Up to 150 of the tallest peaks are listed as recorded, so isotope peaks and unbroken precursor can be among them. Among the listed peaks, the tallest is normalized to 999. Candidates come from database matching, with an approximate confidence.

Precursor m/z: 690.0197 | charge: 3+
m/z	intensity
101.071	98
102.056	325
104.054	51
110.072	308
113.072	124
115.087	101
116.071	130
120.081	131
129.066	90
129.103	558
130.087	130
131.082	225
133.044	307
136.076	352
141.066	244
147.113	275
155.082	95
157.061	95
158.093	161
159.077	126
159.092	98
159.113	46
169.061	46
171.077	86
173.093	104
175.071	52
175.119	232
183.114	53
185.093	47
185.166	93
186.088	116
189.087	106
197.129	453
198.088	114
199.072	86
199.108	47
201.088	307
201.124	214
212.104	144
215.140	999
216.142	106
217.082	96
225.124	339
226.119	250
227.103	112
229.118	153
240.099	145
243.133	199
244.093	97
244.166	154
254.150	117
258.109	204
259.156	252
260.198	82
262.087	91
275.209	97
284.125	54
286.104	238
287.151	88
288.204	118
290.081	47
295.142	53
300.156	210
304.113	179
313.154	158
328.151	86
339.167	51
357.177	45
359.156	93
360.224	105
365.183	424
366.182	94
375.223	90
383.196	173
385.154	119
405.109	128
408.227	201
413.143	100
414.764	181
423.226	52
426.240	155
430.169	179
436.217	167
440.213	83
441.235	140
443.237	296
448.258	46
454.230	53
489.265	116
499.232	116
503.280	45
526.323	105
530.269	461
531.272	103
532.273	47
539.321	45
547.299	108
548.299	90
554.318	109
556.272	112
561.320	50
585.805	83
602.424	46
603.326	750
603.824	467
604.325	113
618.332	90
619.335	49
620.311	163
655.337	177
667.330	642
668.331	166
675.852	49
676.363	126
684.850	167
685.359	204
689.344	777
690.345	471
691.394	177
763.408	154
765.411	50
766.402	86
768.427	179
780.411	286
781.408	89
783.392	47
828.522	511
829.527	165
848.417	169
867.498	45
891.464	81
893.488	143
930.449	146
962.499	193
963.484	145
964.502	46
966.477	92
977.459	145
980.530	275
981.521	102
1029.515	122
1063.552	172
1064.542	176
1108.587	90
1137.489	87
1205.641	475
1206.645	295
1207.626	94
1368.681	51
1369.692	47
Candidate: ELGTAEVYPQSLIHSPNGR
Estimated confidence: confident, 99%
Other contenders: n/a
Calculated monoisotopic mass: 2067.0385 Da
Error: -0.6 ppm
Explained intensity: 35%
Backbone bonds with an ion: 12 of 18
Protein: Coatomer subunit beta' (NCU07319, Q7SA43)
Species: Neurospora crassa
Annotated peaks: 215.140 [a2], 603.326 [y11++], 667.330 [y6], 1205.641 [y11], 603.824 [y11++ M+1], 530.269 [y5], 136.076 [Imm-Y], 225.124 [b2-H2O], 102.056 [a1], 110.072 [Imm-H], 443.237 [y4], 1206.645 [y11 M+1], 780.411 [y7], 980.530 [y9], 175.119 [y1], 300.156 [b3], 243.133 [b2], 383.196 [b4-H2O], 684.850 [y12++], 668.331 [y6 M+1], 158.093 [y1-NH3], 313.154 [int. PQS], 893.488 [y8], 604.325 [y11++ M+2], 216.142 [a2 M+1], 531.272 [y5 M+1], 101.071 [Imm-Q], 359.156 [int. GTAE], 1108.587 [y10], 781.408 [y7 M+1], 454.230 [b5-H2O], 295.142 [int. PQS-H2O], 675.852 [y12-H2O++], 532.273 [y5 M+2], 539.321 [int. PQSLI]

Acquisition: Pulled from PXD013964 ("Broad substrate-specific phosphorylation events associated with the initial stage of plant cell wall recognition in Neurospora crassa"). Species sampled: Neurospora crassa. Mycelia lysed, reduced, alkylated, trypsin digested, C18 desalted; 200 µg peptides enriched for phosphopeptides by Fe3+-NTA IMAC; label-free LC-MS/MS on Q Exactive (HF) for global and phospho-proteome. Sample details: strain: FGSC 2489; genotype: wild type; medium: Vogel's salts, pre-grown on 2% sucrose; treatment: D-xylose; dose: 2 mM; time: 2 minute. Proteins were subjected to digestion with trypsin.